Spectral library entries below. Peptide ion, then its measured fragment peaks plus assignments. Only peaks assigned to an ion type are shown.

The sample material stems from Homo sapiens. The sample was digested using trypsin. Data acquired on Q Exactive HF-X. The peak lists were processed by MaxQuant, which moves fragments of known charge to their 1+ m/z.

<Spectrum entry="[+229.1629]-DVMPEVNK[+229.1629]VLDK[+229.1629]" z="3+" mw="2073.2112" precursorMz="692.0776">
<mz_array>230.1709 345.1981 376.2767 416.2720 444.2666 491.3034 575.3074 604.3887 1371.7762 1499.9240</mz_array>
<intensity_array>1000 226 360 89 176 55 173 81 64 164</intensity_array>
<annotation>"intact tag" "b_1" "y_1" "a_2" "b_2" "y_2" "b_3" "y_3" "b_8" "y_9"</annotation>
</Spectrum>
How sure: 99%

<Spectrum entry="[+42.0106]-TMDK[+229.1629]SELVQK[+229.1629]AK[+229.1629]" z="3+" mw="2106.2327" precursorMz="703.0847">
<mz_array>102.0552 104.0530 230.1709 376.2768 447.3141 747.3912 804.5730 932.6320 963.4680 1031.7009 1076.5527 1175.6202</mz_array>
<intensity_array>67 65 1000 273 191 58 97 182 133 122 81 65</intensity_array>
<annotation>"immonium E" "immonium M" "intact tag" "y_1" "y_2" "b_4" "y_3" "y_4" "b_6" "y_5" "b_7" "b_8"</annotation>
</Spectrum>
How sure: 99%

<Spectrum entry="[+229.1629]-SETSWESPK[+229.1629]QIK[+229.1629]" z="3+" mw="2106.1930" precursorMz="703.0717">
<mz_array>159.0920 230.1708 317.2031 376.2765 418.2507 446.2459 489.3605 547.2936 617.4194 634.3257 792.4096 820.4047 949.4485 1036.4805 1071.7312 1158.7633 1287.8062 1473.8871 1490.7889 1560.9165 1618.8484</mz_array>
<intensity_array>91 1000 156 421 97 228 164 133 143 225 95 144 294 189 587 496 89 91 107 103 189</intensity_array>
<annotation>"immonium W" "intact tag" "b_1" "y_1" "a_2" "b_2" "y_2" "b_3" "y_3" "b_4" "a_5" "b_5" "b_6" "b_7" "y_5" "y_6" "y_7" "y_8" "b_9" "y_9" "b_10"</annotation>
</Spectrum>
How sure: 99%